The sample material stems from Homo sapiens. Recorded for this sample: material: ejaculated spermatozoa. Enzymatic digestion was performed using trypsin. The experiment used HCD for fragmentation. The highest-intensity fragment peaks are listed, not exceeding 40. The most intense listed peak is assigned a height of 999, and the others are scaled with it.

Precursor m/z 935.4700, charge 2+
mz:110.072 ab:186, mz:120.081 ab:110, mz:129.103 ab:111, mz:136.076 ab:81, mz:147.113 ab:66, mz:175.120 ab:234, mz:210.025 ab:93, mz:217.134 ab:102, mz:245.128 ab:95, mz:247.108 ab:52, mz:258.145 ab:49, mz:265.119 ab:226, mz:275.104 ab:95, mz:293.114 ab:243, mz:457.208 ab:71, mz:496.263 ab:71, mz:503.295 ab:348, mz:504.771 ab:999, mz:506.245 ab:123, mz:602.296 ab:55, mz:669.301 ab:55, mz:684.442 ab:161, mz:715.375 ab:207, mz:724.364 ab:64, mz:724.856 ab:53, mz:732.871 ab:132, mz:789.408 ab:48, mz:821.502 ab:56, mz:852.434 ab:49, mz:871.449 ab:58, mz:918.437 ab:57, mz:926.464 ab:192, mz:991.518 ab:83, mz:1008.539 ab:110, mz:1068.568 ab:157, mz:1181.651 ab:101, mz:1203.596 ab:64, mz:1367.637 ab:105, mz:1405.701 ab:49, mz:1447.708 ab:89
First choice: EYIPFPDHRPDQISR (confidence 90%)
PTMs: none; Formula: C84H124N24O25; Precursor mass error: +4.5 ppm; Intensity explained: 76%; Order taken from the database: E1-Y2, P4-D7, H8-R9, P10-D11, Q12-S14
Fragment assignments: 175.120 (y(1)), 503.295 (y(4)), 715.375 (y(6)), 1008.539 (y(8)), 504.771 (y(8)^2), 732.871 (y(12)^2), 789.408 (y(13)^2), 293.114 (b(2)), 1367.637 (b(11)), 245.128 (y(2)-17), 991.518 (y(8)-17), 496.263 (y(8)-17^2), 1203.596 (y(10)-17), 602.296 (y(10)-17^2), 1447.708 (y(12)-17), 724.364 (y(12)-17^2), 275.104 (b(2)-18), 265.119 (a(2)), 926.464 (precursor-18^2), 457.208 (int. PFPD), 506.245 (int. PDHR), 110.072 (immonium H), 120.081 (immonium F), 136.076 (immonium Y)